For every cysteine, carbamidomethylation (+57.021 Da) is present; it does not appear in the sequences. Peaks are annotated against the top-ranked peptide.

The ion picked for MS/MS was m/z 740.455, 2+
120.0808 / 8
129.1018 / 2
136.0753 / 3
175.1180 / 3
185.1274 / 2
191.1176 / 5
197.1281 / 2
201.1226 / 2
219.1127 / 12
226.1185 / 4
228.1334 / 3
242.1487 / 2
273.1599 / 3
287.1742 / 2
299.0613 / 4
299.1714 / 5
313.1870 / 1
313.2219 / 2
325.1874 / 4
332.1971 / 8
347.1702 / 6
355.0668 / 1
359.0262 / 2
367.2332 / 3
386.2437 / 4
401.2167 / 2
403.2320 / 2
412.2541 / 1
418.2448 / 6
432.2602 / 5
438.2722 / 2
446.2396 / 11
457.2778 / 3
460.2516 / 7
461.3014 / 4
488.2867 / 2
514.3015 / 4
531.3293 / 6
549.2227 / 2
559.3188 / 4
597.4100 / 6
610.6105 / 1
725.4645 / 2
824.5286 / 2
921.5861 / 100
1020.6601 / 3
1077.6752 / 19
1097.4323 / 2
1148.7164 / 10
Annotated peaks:
| m/z | ion |
|---|---|
| 175.1180 | y1 +R |
| 597.4100 | y5 |
| 725.4645 | y6 +Q |
| 824.5286 | y7 +V |
| 921.5861 | y8 +P |
| 461.3014 | y8(2+) |
| 1020.6601 | y9 +V |
| 1077.6752 | y10 +G |
| 1148.7164 | y11 +A |
| 219.1127 | b2 +AF |
| 332.1971 | b3 +I |
| 403.2320 | b4 +A |
| 460.2516 | b5 +G |
| 559.3188 | b6 +V |
| 191.1176 | a2 |
| 432.2602 | a5 |
| 531.3293 | a6 |
| 185.1274 | internal-IA |
| 197.1281 | internal-VP |
| 226.1185 | internal-QP |
| 228.1334 | internal-VQ |
| 242.1487 | internal-IAG |
| 325.1874 | internal-PVQ |
| 438.2722 | internal-QPVL |
| 120.0808 | F immonium |
Peptide matches:
* AFIAGVPVQPVLIR - near certain
Elemental formula: C71H118N18O16 | Explained intensity: 75% | Cleavages seen: 9 of 13 | Species: Homo sapiens | Precursor neutral mass: 1478.895 Da | Residues the ladder does not order: A1-F2, P10-I13

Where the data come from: The sample derives from Homo sapiens. Precursors were fragmented using HCD.